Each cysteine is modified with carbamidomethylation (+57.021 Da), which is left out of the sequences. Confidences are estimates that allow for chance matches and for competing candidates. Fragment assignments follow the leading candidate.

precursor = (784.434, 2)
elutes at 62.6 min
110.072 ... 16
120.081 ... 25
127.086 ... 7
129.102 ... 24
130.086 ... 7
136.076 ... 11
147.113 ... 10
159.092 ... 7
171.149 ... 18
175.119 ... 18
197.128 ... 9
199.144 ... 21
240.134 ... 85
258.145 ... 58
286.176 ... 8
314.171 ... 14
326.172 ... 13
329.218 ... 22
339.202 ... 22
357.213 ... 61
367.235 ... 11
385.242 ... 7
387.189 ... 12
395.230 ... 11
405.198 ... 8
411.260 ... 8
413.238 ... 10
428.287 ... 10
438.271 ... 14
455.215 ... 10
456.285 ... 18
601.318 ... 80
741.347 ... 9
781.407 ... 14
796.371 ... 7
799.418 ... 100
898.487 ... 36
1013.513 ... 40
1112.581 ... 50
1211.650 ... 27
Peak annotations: {"799.42": "y7", "240.13": "b3-H2O", "601.32": "y5", "357.21": "b4", "258.15": "b3", "1112.58": "y10", "1013.51": "y9", "898.49": "y8", "1211.65": "y11", "129.10": "y1-H2O", "339.20": "b4-H2O", "329.22": "a4", "199.14": "internal-VV", "456.29": "b5", "171.15": "internal-VV-CO", "438.27": "b5-H2O", "314.17": "internal-VVD", "781.41": "y7-H2O", "326.17": "internal-PVE", "387.19": "y3-H2O", "395.23": "internal-VPTP", "147.11": "y1", "455.22": "internal-PVEE", "428.29": "a5", "413.24": "internal-VVVD", "197.13": "internal-VP", "286.18": "internal-SVV", "405.20": "y3", "385.24": "internal-SVVV", "130.09": "y1-NH3"}
Rank 1: ASVVVVDVPTPVEEK (confidence 99%)
Theoretical neutral mass: 1566.8505 Da; Bond coverage: 9 of 14; Species: Dreissena polymorpha; Order taken from the database: A1-V3, P9-T10, P11-V12

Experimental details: Biological source: Dreissena polymorpha. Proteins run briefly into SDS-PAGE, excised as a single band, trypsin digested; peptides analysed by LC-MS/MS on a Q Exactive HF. Digestion: trypsin.